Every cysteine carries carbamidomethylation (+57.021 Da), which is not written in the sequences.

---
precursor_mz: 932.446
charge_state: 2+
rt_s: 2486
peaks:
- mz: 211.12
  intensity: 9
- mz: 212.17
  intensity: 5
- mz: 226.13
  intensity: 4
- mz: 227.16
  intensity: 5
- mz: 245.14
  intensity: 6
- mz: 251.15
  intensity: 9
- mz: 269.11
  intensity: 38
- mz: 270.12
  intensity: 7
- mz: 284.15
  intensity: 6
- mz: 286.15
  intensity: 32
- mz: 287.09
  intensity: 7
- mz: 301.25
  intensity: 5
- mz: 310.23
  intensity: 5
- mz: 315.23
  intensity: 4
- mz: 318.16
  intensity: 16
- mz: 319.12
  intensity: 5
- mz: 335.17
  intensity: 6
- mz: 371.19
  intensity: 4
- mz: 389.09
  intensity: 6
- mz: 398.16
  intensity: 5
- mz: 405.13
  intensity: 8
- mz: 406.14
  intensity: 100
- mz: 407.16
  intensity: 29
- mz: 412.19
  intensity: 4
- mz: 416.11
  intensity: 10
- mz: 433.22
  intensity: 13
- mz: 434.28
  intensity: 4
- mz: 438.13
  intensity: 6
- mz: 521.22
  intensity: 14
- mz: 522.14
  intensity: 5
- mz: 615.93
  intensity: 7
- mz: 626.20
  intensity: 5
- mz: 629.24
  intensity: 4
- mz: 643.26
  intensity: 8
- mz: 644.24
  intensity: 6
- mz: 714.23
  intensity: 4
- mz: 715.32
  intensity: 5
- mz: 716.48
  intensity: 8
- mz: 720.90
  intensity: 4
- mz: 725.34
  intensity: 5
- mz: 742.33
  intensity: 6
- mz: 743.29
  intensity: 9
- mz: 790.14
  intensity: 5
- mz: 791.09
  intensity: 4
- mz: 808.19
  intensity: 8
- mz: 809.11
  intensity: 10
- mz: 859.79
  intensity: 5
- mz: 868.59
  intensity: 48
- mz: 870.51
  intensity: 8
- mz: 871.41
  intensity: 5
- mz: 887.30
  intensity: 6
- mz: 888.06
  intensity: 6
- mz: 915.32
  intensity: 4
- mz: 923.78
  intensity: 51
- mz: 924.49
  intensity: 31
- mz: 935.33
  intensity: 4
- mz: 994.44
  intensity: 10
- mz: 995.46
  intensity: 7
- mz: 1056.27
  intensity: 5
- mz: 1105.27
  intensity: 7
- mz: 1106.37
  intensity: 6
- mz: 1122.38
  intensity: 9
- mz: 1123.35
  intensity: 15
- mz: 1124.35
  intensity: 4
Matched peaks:
mz,ion
406.14,y3
923.78,p-H2O(2+)
269.11,b2-NH3
286.15,b2
407.16,y3 iso1
318.16,y2-NH3
521.22,y4
433.22,b3
994.44,y8
416.11,b3-NH3
1122.38,y9
643.26,b5
808.19,y7
716.48,y12(2+)
870.51,b7
995.46,y8 iso1
389.09,y3-NH3
742.33,b6
335.17,y2
522.14,y4 iso1
871.41,b7 iso1
725.34,b6-NH3
434.28,b3 iso1
Shortlist:
* ERFPIVQWSAEDACR (prob. 0.99)
Monoisotopic mass: 1862.8734 Da | Intensity explained: 56% | Species: Bacillus subtilis | Measured neutral mass: 1862.877 Da

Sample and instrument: Sample organism: Bacillus subtilis subsp. subtilis NCIB 3610 = ATCC 6051 = DSM 10. Recorded for this sample: strain: NCIB 3610; material: pellicle biofilm cells; time: 28 h. Protease: trypsin. Fragmentation = HCD. Fragment m/z values are accurate only to about 0.5.